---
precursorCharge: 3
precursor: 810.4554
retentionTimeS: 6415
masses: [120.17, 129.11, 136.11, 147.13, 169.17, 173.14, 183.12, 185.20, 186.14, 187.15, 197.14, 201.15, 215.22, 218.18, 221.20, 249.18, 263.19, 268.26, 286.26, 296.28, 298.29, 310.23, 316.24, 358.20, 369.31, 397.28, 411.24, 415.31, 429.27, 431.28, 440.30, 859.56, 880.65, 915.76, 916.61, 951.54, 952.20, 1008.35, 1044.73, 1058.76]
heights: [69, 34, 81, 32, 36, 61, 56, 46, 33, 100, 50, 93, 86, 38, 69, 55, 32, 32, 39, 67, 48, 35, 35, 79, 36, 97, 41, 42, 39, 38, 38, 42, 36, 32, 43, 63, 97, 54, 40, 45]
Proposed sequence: VTITIAADSIETAVK(+57.02)SELVNVAK
How sure: favoured, 70%
Precursor neutral mass: 2428.344 Da
Identified fragments: 129.11 y(1)-H2O; 147.13 y(1); 173.14 a(2); 201.15 b(2); 218.18 y(2); 286.26 a(3); 415.31 b(4); 431.28 y(4); 859.56 y(8); 880.65 y(16)++; 951.54 y(18)++; 1008.35 y(19)++; 1044.73 y(9); 1058.76 y(20)++

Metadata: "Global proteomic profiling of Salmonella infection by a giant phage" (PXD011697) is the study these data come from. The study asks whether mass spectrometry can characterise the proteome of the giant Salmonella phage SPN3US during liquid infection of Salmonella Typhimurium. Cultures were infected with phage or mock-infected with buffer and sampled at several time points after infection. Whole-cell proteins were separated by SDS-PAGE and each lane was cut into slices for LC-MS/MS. Sample details: organism: Salmonella enterica serovar Typhimurium; material: cells; medium: M9CA medium with glucose. Protein digestion was performed with trypsin. Recorded on Orbitrap Fusion Lumos. Low-resolution MS/MS; allow 0.5 m/z on fragment masses.